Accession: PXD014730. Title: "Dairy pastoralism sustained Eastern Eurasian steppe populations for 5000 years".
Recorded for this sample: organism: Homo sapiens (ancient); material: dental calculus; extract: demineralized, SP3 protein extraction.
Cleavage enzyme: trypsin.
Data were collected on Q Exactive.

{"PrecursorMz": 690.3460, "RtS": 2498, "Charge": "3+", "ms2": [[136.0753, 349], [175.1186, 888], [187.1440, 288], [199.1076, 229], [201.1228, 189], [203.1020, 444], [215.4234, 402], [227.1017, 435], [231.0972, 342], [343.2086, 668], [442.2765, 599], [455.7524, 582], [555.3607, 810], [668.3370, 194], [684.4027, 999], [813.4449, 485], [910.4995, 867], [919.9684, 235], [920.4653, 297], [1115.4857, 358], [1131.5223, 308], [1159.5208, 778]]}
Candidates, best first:
1. TEEQVREEGTPEEIVPAR - 0.90
Mods: none; Formula: C86H141N25O34; Precursor mass error: +4.3 ppm; Bond coverage: 8 of 17; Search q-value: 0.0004; Measured neutral mass: 2068.016 Da; Order not shown by the fragments: T1-E2, E3-T10, P16-A17
Assignments: y1 (175.1186), int. TP (199.1076), a2 (203.1020), int. PE (227.1017), b2 (231.0972), y3 (343.2086), y4 (442.2765), y8++ (455.7524), y5 (555.3607), y6 (684.4027), y7 (813.4449), y8 (910.4995), y16++ (919.9684), y16++ 13C (920.4653), a10 (1131.5223), b10 (1159.5208)